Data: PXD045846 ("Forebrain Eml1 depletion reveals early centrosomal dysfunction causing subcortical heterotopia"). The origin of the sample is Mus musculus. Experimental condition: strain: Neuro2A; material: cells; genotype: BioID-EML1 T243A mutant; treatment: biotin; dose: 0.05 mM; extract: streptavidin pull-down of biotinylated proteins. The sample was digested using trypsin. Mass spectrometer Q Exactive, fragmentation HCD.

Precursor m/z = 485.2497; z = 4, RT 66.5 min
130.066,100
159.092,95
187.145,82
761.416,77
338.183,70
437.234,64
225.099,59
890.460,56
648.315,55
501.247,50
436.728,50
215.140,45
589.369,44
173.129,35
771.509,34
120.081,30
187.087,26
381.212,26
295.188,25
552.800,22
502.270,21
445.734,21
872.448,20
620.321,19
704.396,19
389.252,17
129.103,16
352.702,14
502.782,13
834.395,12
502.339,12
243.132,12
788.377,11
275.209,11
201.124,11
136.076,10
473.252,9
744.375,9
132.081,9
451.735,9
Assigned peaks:
y2 +KK: 275.209
y3 +N: 389.252
y4 +L: 502.339
y5 +S: 589.369
y5^2+: 295.188
y6 +N[Deamidated]: 704.396
y6^2+: 352.702
y7 +G: 761.416
y7^2+: 381.212
y8 +E: 890.460
y8^2+: 445.734
y10^2+ +TL: 552.800
b2 +SH: 225.099
b3 +L: 338.183
b4 +Y: 501.247
b5 +F: 648.315
b6 +W: 834.395
y1-H2O: 129.103
y8-H2O: 872.448
y8-H2O^2+: 436.728
a4: 473.252
a5: 620.321
internal-SL-CO: 173.129
internal-TL-CO: 187.145
internal-SL: 201.124
internal-TL: 215.140
internal-LE: 243.132
imm F: 120.081
imm Y: 136.076
imm W: 159.092
Call: SHLYFWTLEGN[Deamidated]SLNKK (99%)
Theoretical neutral mass: 1936.9683 Da
Share of listed intensity explained: 78%
Bond coverage: 12 of 15
Protein match: Echinoderm microtubule-associated protein-like 1 (Eml1, Q05BC3)
Measured neutral mass: 1936.970 Da